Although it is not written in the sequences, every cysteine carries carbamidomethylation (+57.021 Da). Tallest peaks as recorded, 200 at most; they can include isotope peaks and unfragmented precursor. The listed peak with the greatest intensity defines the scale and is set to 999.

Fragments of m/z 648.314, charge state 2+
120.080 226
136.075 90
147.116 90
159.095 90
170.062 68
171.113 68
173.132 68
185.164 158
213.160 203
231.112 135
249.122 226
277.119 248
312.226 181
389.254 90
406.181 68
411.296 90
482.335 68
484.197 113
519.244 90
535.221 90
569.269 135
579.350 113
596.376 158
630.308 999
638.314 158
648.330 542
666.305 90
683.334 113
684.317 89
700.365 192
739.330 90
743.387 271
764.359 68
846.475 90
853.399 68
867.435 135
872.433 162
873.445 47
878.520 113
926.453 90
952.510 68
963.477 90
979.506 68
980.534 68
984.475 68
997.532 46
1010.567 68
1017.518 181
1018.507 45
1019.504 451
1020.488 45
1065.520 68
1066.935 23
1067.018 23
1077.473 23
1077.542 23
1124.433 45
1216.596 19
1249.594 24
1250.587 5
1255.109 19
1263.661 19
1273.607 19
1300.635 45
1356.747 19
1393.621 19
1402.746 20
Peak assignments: y5 at 630.308; y6 at 743.387; y7 at 872.433; y8 at 1019.504; b2 at 277.119; b5 at 666.305; b3-18 at 406.181; b4-18 at 535.221; a2 at 249.122; a5 at 638.314; immonium F at 120.080
Peptide call: EFFELPQEEK (confidence 99%)
Modified residues: none; Calculated mass: 1294.6081 Da; Share of listed intensity explained: 38%; Backbone bonds with an ion: 4 of 9; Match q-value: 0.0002; Source protein: Flavonol synthase/flavanone 3-hydroxylase (CEY00_Acc11493, A0A2R6R2G8); Protein positions: 94-103

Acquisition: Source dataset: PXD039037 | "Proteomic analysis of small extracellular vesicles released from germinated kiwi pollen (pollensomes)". The biological material was derived from Actinidia chinensis. Experimental condition: material: extracellular vesicles from pollen; treatment: germinated pollen; medium: germination medium (10% sucrose, boric acid, calcium nitrate). Digestion: trypsin. Tandem mass spectra were obtained on TripleTOF 6600.